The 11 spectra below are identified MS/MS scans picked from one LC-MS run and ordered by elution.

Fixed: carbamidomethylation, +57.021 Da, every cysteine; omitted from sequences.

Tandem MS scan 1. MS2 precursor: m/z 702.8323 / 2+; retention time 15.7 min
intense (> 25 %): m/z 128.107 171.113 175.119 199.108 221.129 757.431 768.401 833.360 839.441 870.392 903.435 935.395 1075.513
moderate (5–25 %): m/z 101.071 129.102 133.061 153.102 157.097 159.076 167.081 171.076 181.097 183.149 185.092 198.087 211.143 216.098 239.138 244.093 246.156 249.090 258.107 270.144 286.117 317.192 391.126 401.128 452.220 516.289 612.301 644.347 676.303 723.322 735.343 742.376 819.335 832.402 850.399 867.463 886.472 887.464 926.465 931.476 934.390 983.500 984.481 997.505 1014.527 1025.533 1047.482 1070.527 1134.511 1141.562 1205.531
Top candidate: DQM(ox)QELQAQAAR (99%)
Modified residues: oxidation on M3; Precursor error: +2.6 ppm; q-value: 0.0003
What each peak is: 101.07 Imm-Q, 175.12 y_1, 216.10 a_2, 244.09 b_2, 246.16 y_2, 317.19 y_3, 391.13 b_3, 516.29 y_5, 644.35 y_6, 757.43 y_7, 886.47 y_8, 997.51 y_9-17, 1014.53 y_9

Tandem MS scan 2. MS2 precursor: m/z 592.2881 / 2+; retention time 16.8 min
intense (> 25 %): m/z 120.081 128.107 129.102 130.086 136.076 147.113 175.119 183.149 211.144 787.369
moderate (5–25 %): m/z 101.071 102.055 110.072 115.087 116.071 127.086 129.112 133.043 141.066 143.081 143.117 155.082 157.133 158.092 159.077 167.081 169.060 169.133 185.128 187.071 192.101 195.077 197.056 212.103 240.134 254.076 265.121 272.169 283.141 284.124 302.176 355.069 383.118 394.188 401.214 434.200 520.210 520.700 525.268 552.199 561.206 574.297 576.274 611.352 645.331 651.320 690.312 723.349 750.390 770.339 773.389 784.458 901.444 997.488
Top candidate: GEPLPNAASGDR (99%)
Modified residues: none; Precursor error: -1.1 ppm; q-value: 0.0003
What each peak is: 102.06 Imm-E, 129.11 Imm-R, 158.09 y_1-17, 159.08 a_2, 169.06 b_2-18, 175.12 y_1, 187.07 b_2, 283.14 internal PNA, 284.12 b_3, 394.19 y_8^2, 434.20 y_4, 576.27 y_6, 690.31 y_7, 770.34 y_8-17, 787.37 y_8

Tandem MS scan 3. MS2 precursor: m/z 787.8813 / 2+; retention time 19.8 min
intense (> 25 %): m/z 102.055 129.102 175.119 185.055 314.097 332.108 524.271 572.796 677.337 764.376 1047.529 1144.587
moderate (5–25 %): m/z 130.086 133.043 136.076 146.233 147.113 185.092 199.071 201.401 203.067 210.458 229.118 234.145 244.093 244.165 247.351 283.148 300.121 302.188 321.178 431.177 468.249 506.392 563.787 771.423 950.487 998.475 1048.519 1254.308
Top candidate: DSEVPPSVSPTSASSK (99%)
Modified residues: none; Precursor error: +0.6 ppm; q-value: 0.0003
What each peak is: 102.06 Imm-E, 129.10 y_1-18, 130.09 y_1-17, 147.11 y_1, 185.06 b_2-18, 185.09 internal PS, 203.07 b_2, 229.12 internal EV, 234.15 y_2, 314.10 b_3-18, 321.18 y_3, 332.11 b_3, 431.18 b_4, 468.25 internal PPSVS, 524.27 y_11^2, 563.79 y_12-18^2, 572.80 y_12^2, 677.34 y_7, 764.38 y_8, 950.49 y_10, 1047.53 y_11, 1144.59 y_12

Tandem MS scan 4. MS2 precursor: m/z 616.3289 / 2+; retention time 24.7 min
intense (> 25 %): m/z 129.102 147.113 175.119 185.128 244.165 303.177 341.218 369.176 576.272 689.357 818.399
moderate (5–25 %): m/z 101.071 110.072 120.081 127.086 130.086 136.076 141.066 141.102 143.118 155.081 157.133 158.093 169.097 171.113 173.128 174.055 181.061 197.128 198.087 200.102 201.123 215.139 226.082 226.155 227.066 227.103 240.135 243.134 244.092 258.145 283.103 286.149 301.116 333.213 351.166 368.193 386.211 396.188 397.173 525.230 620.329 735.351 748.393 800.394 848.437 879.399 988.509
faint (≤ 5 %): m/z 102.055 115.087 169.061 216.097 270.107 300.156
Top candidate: LAAQLDGTESVK (90%)
Modified residues: none; Precursor error: -1.9 ppm; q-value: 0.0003
What each peak is: 101.07 Imm-Q, 102.06 Imm-E, 129.10 y_1-18, 130.09 y_1-17, 147.11 y_1, 157.13 a_2, 185.13 b_2, 333.21 y_3, 620.33 y_6, 735.35 y_7, 848.44 y_8

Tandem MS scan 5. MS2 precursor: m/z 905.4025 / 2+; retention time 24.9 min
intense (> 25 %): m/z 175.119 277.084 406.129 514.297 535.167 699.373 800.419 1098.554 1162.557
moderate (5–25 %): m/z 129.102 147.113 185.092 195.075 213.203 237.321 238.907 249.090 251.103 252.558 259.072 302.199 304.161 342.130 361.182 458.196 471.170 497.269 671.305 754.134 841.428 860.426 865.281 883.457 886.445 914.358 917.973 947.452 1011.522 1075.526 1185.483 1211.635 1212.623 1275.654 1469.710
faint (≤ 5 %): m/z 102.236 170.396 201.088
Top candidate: M(ox)EEELSQM(ox)TGQPLER (99%)
Modified residues: oxidation on M1 and oxidation on M8; Precursor error: -0.9 ppm; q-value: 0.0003
What each peak is: 175.12 y_1, 249.09 a_2, 259.07 b_2-18, 277.08 b_2, 304.16 y_2, 342.13 b_3-64, 406.13 b_3, 471.17 b_4-64, 497.27 y_4-17, 514.30 y_4, 535.17 b_4, 699.37 y_6, 800.42 y_7, 883.46 y_8-64, 947.45 y_8, 1011.52 y_9-64, 1075.53 y_9, 1098.55 y_10-64, 1162.56 y_10, 1211.64 y_11-64, 1275.65 y_11

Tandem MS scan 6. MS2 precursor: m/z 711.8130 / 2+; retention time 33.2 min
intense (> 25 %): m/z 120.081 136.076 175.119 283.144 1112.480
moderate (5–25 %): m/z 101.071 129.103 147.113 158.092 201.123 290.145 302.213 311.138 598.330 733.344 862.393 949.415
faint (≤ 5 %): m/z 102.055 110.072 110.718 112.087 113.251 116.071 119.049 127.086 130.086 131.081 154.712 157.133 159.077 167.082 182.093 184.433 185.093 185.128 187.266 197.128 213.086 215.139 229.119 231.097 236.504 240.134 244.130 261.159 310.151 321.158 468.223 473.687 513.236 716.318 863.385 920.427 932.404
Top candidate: YFYSENTVEDR (99%)
Modified residues: none; Precursor error: +1.1 ppm; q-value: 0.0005
What each peak is: 102.06 Imm-E, 112.09 Imm-R-17, 120.08 Imm-F, 136.08 Imm-Y, 158.09 y_1-17, 175.12 y_1, 201.12 internal TV, 229.12 internal VE, 283.14 a_2, 290.15 y_2, 310.15 y_5^2, 311.14 b_2, 716.32 y_6-17, 733.34 y_6, 862.39 y_7, 932.40 y_8-17, 949.42 y_8, 1112.48 y_9

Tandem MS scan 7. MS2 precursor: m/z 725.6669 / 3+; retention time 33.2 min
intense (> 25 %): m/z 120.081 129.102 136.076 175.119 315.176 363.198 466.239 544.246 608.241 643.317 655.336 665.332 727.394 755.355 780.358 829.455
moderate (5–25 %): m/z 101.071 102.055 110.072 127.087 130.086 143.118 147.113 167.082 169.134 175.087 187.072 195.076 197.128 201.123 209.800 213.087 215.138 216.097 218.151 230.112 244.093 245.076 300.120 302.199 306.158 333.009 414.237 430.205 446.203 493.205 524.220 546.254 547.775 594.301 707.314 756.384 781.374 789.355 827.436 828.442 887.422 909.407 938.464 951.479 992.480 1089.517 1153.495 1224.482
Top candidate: KAVDPDEPVADEEDAQSGFR (99%)
Modified residues: none; Precursor error: +1.1 ppm; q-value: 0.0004
What each peak is: 101.07 Imm-Q, 102.06 Imm-E, 120.08 Imm-F, 175.12 y_1, 414.24 b_4, 446.20 y_8-18^2, 466.24 y_4, 594.30 y_5, 665.33 y_6, 755.36 b_7, 780.36 y_7, 909.41 y_8, 951.48 b_9, 1153.50 y_10

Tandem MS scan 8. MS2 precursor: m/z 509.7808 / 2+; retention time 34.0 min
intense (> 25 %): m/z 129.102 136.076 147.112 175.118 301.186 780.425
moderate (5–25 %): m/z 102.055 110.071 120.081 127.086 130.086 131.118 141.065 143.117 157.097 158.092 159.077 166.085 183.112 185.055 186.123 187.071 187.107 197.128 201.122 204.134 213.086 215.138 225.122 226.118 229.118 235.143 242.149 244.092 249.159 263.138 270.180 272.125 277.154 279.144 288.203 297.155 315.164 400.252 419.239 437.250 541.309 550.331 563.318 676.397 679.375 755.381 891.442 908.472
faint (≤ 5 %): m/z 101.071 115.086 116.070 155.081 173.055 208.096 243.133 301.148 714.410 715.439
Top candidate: ADGVIYVPGK (99%)
Modified residues: none; Precursor error: -2.4 ppm; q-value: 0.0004
What each peak is: 129.10 y_1-18, 130.09 y_1-17, 136.08 Imm-Y, 147.11 y_1, 159.08 a_2, 186.12 y_2-18, 187.07 b_2, 187.11 y_2-17, 204.13 y_2, 244.09 b_3, 270.18 internal GVI, 272.13 internal DGV, 301.19 y_3, 400.25 y_4, 563.32 y_5, 676.40 y_6

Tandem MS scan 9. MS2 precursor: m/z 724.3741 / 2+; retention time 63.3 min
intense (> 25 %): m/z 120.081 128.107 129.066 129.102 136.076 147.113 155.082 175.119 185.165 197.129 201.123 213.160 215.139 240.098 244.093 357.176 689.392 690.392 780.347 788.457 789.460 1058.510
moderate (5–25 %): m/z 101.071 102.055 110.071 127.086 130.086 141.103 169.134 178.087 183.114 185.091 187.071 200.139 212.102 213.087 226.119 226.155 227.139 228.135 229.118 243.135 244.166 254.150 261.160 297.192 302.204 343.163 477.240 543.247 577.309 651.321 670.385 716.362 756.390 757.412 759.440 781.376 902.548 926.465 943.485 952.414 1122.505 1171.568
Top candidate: VLIDQVEELM(ox)SR (99%)
Modified residues: oxidation on M10; Precursor error: -3.6 ppm; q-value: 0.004
What each peak is: 101.07 Imm-Q, 102.06 Imm-E, 175.12 y_1, 185.17 a_2, 213.16 b_2, 651.32 y_5, 780.35 y_6, 926.47 b_8, 943.49 y_8-64, 1058.51 y_9-64, 1122.51 y_9

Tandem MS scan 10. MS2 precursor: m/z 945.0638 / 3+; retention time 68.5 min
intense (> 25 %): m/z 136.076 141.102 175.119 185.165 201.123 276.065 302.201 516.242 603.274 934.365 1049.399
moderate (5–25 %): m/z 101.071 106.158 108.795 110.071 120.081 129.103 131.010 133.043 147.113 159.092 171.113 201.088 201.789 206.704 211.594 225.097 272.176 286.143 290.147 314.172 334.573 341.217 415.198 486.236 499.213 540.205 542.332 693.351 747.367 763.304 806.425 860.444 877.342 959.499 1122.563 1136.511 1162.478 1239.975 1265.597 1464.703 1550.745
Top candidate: LWDAISHEVEDTCDIDGNCSPEDR (90%)
Modified residues: only the fixed ones; Precursor error: +3.3 ppm; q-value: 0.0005
What each peak is: 110.07 Imm-H, 133.04 Imm-C(cam), 159.09 Imm-W, 175.12 y_1, 201.12 internal IS, 225.10 internal SH, 272.18 a_2, 276.07 internal CD, 290.15 y_2, 415.20 b_3, 486.24 b_4, 499.21 y_4-17, 516.24 y_4, 603.27 y_5, 763.30 y_6, 877.34 y_7, 934.37 y_8, 1049.40 y_9, 1162.48 y_10

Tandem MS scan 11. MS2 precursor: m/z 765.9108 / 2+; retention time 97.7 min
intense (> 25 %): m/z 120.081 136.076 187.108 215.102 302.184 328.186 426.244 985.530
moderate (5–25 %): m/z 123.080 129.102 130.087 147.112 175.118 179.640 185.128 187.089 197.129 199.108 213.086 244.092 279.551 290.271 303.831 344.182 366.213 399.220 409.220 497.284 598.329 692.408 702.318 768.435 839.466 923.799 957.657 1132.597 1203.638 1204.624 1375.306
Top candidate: DVIAFPLLRPDSST (90%)
Modified residues: none; Precursor error: -1.2 ppm; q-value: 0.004
What each peak is: 120.08 Imm-F, 185.13 internal IA, 187.11 a_2, 213.09 internal PD, 215.10 b_2, 328.19 b_3, 399.22 b_4, 692.41 internal PLLRPD, 985.53 y_9, 1132.60 y_10, 1203.64 y_11

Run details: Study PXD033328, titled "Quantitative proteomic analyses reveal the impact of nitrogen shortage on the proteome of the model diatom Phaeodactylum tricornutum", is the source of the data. The sample was prepared from Phaeodactylum tricornutum. The study provides a reference proteome of the model diatom Phaeodactylum tricornutum under nitrogen shortage. Cells were grown for 7 days in triplicate flasks in nitrogen-rich (10N10P) or nitrate-free (00N10P) artificial seawater medium, and proteomes were compared by label-free quantitative proteomics. Conditions of this sample: strain: Pt1 CCMP2561; material: cells; time: 7 days. Proteolysis was carried out with trypsin. Recorded with HCD fragmentation (instrument: Q Exactive HF).